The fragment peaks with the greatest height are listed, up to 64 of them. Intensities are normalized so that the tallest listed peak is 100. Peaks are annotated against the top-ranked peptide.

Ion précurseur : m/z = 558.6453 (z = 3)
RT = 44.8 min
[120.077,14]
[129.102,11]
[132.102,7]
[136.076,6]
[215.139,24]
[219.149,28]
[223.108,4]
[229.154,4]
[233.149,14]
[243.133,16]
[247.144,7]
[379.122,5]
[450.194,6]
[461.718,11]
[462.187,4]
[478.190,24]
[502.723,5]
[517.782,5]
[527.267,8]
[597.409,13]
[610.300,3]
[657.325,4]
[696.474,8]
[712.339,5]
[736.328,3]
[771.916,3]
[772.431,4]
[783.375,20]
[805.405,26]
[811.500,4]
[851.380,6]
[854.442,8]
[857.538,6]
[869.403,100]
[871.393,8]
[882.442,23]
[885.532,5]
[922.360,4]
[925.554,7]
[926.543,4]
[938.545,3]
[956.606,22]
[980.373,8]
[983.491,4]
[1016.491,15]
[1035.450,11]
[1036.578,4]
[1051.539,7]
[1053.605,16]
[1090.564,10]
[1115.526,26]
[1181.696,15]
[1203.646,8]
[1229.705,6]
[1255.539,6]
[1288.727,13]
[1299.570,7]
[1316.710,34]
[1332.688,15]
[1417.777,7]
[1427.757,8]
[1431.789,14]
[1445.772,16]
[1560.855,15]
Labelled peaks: 229.154 y(2), 597.409 y(5), 696.474 y(6), 811.500 y(7), 925.554 y(8), 1053.605 y(9), 1181.696 y(10), 1431.789 y(12), 243.133 b(2), 1332.688 b(11), 1445.772 b(12), 1036.578 y(9)-NH3, 771.916 y(13)-H2O 2+, 1427.757 b(12)-H2O, 215.139 a(2), 1417.777 a(12), 136.076 immonium Y
Proposed peptide: IESYKQNDVVRILP, firm, 99%
PTMs: none | Molecular formula: C75H124N20O23 | Theoretical neutral mass: 1672.9148 Da | Intensity explained: 24% | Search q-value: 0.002 | From protein: E3 ubiquitin-protein ligase RNF130 (RNF130, Q86XS8) | Residues: 268-281 | Protein's organism: Homo sapiens

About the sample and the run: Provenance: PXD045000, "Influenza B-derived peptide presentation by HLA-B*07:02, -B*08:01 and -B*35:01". The material is from Homo sapiens. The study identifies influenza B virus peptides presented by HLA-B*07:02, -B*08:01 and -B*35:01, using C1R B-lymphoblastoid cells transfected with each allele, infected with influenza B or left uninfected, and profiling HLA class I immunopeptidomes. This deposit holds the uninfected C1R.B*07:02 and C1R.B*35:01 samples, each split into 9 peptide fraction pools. Sample details: strain: C1R.B*07:02; material: B-lymphoblastoid cells; genotype: transfected with HLA-B*07:02; treatment: uninfected; extract: HLA class I peptides immunopurified with W6/32 antibody; fraction: pool 2. Take into account that no protease digestion was applied to these peptides. Run on Q Exactive.